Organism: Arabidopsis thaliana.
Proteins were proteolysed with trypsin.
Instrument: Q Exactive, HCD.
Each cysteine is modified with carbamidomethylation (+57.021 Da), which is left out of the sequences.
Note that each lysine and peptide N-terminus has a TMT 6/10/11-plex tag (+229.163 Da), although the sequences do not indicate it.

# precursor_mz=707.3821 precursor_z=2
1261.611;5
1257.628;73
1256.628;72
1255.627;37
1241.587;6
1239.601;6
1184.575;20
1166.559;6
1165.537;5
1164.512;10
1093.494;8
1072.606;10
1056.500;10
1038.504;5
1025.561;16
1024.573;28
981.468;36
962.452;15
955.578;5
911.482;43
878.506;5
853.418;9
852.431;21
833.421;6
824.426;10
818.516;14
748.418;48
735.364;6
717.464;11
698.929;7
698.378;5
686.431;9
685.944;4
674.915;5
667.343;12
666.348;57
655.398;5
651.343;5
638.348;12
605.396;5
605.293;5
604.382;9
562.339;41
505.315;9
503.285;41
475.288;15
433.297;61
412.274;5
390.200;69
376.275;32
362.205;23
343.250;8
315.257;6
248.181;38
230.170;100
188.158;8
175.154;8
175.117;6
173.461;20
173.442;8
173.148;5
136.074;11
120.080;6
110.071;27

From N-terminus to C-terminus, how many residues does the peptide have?
7 residues in total.

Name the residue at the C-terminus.
Residue: lysine (K).

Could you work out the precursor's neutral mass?
1412.750 Da. Working: subtract the proton mass 1.00728 from the m/z, then multiply by 2.

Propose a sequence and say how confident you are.
* CLYWEGK - very high, 99%

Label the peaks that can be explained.
- 376.275: y_1
- 433.297: y_2
- 562.339: y_3
- 748.418: y_4
- 911.482: y_5
- 1024.573: y_6
- 390.200: b_1
- 503.285: b_2
- 666.348: b_3
- 852.431: b_4
- 981.468: b_5
- 362.205: a_1
- 475.288: a_2
- 638.348: a_3
- 698.378: prec-H2O 2+
- 136.074: imm(Y)
- 230.170: whole tag

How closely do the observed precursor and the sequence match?
A theoretical m/z of 707.3837 puts the error at -2.2 ppm.

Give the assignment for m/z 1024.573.
The peak at m/z 1024.573 is the ion y_6, which here means the last 6 residues (LYWEGK), charge 1+.

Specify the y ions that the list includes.
y1, y2, y3, y4, y5 and y6.

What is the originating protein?
Delta(24)-sterol reductase (DIM, Q39085), residues 342 to 348.